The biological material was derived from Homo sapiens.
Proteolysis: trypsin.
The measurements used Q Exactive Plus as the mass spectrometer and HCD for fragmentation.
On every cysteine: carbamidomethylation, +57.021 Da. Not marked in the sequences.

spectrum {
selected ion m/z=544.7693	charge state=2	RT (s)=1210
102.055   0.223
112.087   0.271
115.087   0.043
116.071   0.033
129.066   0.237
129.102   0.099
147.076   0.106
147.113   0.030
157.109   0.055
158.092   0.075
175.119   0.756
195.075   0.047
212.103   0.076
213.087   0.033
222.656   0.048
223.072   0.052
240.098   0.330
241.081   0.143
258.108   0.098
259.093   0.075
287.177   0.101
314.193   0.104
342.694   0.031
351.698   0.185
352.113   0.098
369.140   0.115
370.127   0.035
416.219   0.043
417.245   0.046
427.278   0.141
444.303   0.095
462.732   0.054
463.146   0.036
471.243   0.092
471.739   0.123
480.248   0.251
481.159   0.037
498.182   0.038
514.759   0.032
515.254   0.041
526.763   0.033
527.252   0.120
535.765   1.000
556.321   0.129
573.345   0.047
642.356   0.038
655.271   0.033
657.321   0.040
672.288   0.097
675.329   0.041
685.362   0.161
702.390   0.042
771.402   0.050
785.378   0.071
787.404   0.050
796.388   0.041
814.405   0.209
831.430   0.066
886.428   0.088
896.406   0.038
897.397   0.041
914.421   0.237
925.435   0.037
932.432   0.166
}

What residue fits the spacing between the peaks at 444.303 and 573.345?
Observed 129.042, residue mass 129.043, matched to glutamate (E).

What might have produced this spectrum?
EQEEELRR
Conf.: 0.90
Also possible: none close

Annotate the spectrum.
175.12 y_1; 444.30 y_3; 573.35 y_4; 287.18 y_4++; 702.39 y_5; 351.70 y_5++; 831.43 y_6; 416.22 y_6++; 480.25 y_7++; 258.11 b_2; 914.42 b_7; 157.11 y_1-H2O; 158.09 y_1-NH3; 314.19 y_2-NH3; 427.28 y_3-NH3; 556.32 y_4-NH3; 685.36 y_5-NH3; 342.69 y_5-H2O++; 814.41 y_6-NH3; 471.24 y_7-H2O++; 471.74 y_7-NH3++; 240.10 b_2-H2O; 241.08 b_2-NH3; 369.14 b_3-H2O; 370.13 b_3-NH3; 498.18 b_4-H2O; 896.41 b_7-H2O; 897.40 b_7-NH3; 102.06 a_1; 886.43 a_7; 535.77 prec-H2O++; 259.09 internal EE; 112.09 R-NH3 immonium

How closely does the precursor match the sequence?
A theoretical m/z of 544.7702 puts the error at -1.6 ppm.